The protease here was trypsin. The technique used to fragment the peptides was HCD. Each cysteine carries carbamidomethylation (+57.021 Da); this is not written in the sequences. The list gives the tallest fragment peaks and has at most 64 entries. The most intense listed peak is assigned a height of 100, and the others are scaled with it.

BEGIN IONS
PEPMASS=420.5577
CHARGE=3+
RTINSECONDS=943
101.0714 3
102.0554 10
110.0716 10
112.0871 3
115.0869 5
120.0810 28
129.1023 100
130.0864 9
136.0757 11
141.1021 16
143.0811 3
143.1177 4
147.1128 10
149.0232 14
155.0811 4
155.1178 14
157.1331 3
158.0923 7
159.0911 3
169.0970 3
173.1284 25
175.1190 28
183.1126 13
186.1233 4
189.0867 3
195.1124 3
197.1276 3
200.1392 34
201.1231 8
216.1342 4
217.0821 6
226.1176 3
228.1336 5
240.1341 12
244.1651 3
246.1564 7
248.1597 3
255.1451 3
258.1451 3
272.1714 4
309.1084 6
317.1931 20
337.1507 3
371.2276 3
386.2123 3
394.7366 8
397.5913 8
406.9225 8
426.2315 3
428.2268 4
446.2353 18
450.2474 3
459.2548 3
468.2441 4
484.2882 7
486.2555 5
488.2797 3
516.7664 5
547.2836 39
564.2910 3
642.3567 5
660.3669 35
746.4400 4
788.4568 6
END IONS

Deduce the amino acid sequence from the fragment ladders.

Precursor: m/z 420.5577; charge: 3+; neutral mass: 1258.651 Da.

For the y series, read from the C-terminus and start from water plus a proton (19.018):
y1 175.1190: +156.1012 = R
y2 246.1564: +71.0374 = A
y3 317.1931: +71.0367 = A
y4 446.2353: +129.0422 = E
y5 547.2836: +101.0483 = T
y6 660.3669: +113.0833 = L/I
y7 788.4568: +128.0899 = K
Going from the last y ion to the whole peptide (MH+): 471.20 = a gap (residues unknown)

The steps fix <471.20>KLTEAAR, where a mass stands for residues that they leave open. I and L are not distinguished.

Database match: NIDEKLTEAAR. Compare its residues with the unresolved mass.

NIDE weighs 471.197, for the gap of 471.20.
Peptide mass: 1258.652 Da (calculated).

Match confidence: high
Matched peaks:
102.0554: imm(E)
112.0871: imm(R-NH3)
158.0923: y1-NH3
175.1190: y1
200.1392: a2
228.1336: b2
246.1564: y2
317.1931: y3
371.2276: int EKL
394.7366: y7 2+
428.2268: y4-H2O
446.2353: y4
450.2474: y8-H2O 2+
459.2548: y8 2+
486.2555: int IDEK
516.7664: y9 2+
547.2836: y5
642.3567: y6-H2O
660.3669: y6
788.4568: y7